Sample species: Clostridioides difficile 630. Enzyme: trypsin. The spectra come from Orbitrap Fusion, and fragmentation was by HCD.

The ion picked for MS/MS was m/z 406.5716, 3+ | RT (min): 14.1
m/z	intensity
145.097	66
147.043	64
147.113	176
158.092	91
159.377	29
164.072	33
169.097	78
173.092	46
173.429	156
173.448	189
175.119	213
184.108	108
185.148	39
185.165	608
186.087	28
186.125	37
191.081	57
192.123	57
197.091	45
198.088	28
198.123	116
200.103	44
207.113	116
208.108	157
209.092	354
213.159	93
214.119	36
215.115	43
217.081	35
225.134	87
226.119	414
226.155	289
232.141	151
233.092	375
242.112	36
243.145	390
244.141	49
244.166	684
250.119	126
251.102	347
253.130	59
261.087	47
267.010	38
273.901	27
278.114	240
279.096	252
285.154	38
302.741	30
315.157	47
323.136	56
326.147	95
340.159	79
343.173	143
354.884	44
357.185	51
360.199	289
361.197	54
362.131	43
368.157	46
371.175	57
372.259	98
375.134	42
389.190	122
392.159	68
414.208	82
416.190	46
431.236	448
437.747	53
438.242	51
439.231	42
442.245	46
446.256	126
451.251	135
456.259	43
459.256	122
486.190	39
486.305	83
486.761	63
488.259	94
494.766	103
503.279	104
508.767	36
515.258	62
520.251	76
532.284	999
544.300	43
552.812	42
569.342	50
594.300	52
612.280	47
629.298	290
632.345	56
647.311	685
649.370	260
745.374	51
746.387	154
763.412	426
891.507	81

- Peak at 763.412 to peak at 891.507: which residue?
  The match is lysine (K): gap 128.095, residue mass 128.095.

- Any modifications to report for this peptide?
  None.

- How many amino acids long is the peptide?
  The peptide has 10 residues.

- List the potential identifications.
  LVNKNYNKPK
Confidence in the match: 0.99
Also possible: none

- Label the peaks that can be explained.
  244.166 -> y(2), 185.165 -> a(2), 763.412 -> y(6), 226.155 -> y(2)-H2O, 649.370 -> y(5), 147.113 -> y(1), 746.387 -> y(6)-NH3, 446.256 -> y(7)^2, 503.279 -> y(8)^2, 494.766 -> y(8)-NH3^2, 372.259 -> y(3), 213.159 -> b(2), 486.305 -> y(4), 891.507 -> y(7), 520.251 -> internal-NKNY, 392.159 -> internal-NYN, 632.345 -> y(5)-NH3, 437.747 -> y(7)-NH3^2, 569.342 -> b(5), 456.259 -> internal-VNKN, 544.300 -> y(9)-NH3^2, 552.812 -> y(9)^2
Probable co-eluting peptide: YDTAQGR (2+), giving 175.119 -> y(1), 232.141 -> y(2), 279.096 -> b(2), 360.199 -> y(3), 431.236 -> y(4), 532.284 -> y(5), 647.311 -> y(6)